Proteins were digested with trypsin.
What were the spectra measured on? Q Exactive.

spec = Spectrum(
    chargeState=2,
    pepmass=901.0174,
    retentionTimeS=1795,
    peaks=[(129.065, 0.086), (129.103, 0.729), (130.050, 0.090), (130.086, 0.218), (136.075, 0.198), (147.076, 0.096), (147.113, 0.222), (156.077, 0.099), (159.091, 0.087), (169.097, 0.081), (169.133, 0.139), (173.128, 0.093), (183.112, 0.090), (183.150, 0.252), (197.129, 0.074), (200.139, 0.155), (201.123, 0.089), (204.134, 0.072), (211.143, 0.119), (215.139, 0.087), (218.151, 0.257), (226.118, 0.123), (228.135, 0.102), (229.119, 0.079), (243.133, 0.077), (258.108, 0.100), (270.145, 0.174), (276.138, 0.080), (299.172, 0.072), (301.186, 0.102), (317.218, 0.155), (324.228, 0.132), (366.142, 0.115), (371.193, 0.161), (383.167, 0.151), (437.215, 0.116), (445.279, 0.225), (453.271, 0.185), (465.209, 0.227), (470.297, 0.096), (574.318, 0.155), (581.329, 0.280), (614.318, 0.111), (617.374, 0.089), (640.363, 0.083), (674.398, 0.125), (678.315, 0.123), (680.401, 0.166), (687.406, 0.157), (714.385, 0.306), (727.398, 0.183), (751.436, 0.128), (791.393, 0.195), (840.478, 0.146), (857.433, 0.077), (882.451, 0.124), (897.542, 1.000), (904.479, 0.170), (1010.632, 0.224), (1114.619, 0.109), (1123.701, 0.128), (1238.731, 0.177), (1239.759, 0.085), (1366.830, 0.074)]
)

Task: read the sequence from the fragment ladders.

The precursor ion at m/z 901.0174 carries charge 2+, so its neutral mass is 1800.020 Da.

In the y series, reading runs from the C-terminus and begins at water plus a proton (19.018):
y1 147.113: +128.095 = K
y2 218.151: +71.038 = A
y3 317.218: +99.067 = V
y4 445.279: +128.061 = Q
y5 574.318: +129.039 = E
y6 687.406: +113.088 = L/I
y8 897.542: +210.136 = a gap that fits L/I + P (order open)
y9 1010.632: +113.090 = L/I
y10 1123.701: +113.069 = L/I
y11 1238.731: +115.030 = D
y12 1366.830: +128.099 = K
Between the last y ion and the whole peptide (MH+): 434.20 = a stretch of undetermined residues

b ions, from the N-terminus, starting at a proton (1.007):
b2 201.123: +200.116 = a gap that fits L/I + S, or T + V (order open)
b? 678.315: +477.192 = a stretch of undetermined residues
b? 791.393: +113.078 = L/I
b? 904.479: +113.086 = L/I
b? 1114.619: +210.140 = a gap that fits L/I + P (order open)

b 201.123 plus y 1366.830 differs from the neutral mass plus two protons by 234.08 = a gap that fits A + Y, or F + S, or M(+15.99) + S (order open)

These singly charged ions give only part of the sequence: [gap 200.116][gap 234.08]KDLL[gap 210.140]LEQVAK. Each L may be isoleucine.

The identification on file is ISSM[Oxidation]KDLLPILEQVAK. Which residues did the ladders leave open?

The gap of 200.116 is IS, calculated 200.116.
The gap of 234.08 is SM[Oxidation], calculated 234.067.
The gap of 210.140 is PI, calculated 210.137.
Whole peptide: calculated 1800.007 Da, measured 1800.020.

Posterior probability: 99%
Labelled peaks:
129.103	y1-H2O
130.086	y1-NH3
147.113	y1
173.128	a2
183.112	b2-H2O
200.139	y2-H2O
201.123	b2
218.151	y2
270.145	b3-H2O
299.172	internal-QVA
317.218	y3
324.228	internal-LLP
371.193	b4-CH4SO
445.279	y4
453.271	internal-PILE
470.297	internal-KDLL
574.318	y5
581.329	internal-PILEQ
614.318	b6-CH4SO
678.315	b6
680.401	internal-PILEQV
687.406	y6
727.398	b7-CH4SO
791.393	b7
840.478	b8-CH4SO
897.542	y8
904.479	b8
1010.632	y9
1114.619	b10
1123.701	y10
1238.731	y11
1366.830	y12